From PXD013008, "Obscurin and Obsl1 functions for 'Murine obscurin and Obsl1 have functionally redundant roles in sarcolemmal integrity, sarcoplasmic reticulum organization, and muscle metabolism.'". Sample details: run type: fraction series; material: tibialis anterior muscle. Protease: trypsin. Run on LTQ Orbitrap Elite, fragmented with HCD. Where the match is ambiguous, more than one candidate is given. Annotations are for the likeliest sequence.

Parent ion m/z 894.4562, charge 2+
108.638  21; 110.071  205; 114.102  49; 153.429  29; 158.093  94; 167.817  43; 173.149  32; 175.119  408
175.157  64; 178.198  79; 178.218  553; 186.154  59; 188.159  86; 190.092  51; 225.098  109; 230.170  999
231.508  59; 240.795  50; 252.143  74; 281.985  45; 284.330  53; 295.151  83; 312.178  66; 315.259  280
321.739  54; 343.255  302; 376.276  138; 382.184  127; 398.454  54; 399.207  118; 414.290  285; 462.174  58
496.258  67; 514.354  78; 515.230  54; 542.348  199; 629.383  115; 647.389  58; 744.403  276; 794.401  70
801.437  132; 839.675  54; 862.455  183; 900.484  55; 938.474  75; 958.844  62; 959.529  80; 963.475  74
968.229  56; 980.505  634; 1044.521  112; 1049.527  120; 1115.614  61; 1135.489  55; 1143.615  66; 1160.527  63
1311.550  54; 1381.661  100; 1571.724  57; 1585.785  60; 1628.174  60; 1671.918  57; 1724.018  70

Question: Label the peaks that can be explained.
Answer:
ion	m/z
immonium H	110.071
y1-NH3	158.093
y1	175.119
intact tag	230.170
y2-NH3	295.151
y2	312.178
a1	315.259
b1	343.255
y3-NH3	382.184
y3	399.207
b2	414.290
a3	514.354
b3	542.348
b4	629.383
b5	744.403
b6	801.437
precursor-CH4SO(2+)	862.455
y9-CH4SO	980.505
b8	1044.521
b9	1143.615
y13-CH4SO	1381.661

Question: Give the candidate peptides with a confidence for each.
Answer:
1. (+229.16)-LAQSN(+0.98)GWGVM(+15.99)VSHR - high, 90%
2. (+229.16)-LAQSN(+0.98)GW(+15.99)GVMVSHR - very low, 5%

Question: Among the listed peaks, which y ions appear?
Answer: y1, y2 and y3.

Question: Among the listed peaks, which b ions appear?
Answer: b1, b2, b3, b4, b5, b6, b8 and b9.

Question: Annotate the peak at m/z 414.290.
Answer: m/z 414.290 is assigned as b2, that is, the first 2 residues (LA), charge 1+.

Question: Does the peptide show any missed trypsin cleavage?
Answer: It has none.